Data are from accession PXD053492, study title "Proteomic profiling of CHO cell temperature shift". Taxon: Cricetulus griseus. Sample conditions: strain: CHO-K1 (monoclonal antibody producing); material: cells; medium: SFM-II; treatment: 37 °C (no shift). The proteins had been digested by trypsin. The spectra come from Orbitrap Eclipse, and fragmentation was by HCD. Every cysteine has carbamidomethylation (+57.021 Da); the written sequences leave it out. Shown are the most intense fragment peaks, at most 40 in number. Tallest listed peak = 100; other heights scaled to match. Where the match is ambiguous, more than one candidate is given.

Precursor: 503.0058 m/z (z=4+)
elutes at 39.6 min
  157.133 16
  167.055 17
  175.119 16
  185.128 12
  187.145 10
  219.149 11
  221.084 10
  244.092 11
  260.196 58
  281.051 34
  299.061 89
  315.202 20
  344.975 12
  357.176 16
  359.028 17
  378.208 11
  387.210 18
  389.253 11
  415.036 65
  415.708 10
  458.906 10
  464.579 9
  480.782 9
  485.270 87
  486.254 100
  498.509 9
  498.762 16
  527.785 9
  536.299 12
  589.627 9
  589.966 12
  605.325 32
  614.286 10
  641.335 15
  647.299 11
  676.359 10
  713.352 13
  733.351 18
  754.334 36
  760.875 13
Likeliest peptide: SRIPDKVFQPSPEDHEK [60%]
Observed mass: 2007.994 Da
Annotated peaks:
  157.133 16 ?
  167.055 17 ?
  175.119 16 ?
  185.128 12 ?
  187.145 10 ?
  219.149 11 ?
  221.084 10 ?
  244.092 11 ?
  260.196 58 ?
  281.051 34 ?
  299.061 89 ?
  315.202 20 ?
  344.975 12 ?
  357.176 16 ?
  359.028 17 ?
  378.208 11 ?
  387.210 18 ?
  389.253 11 ?
  415.036 65 ?
  415.708 10 ?
  458.906 10 ?
  464.579 9 ?
  480.782 9 ?
  485.270 87 ?
  486.254 100 ?
  498.509 9 precursor-H2O++++
  498.762 16 precursor-H2O++++ isotope
  527.785 9 b9-NH3++
  536.299 12 b9++
  589.627 9 ?
  589.966 12 ?
  605.325 32 ?
  614.286 10 ?
  641.335 15 y16+++
  647.299 11 ?
  676.359 10 ?
  713.352 13 ?
  733.351 18 ?
  754.334 36 y6
  760.875 13 ?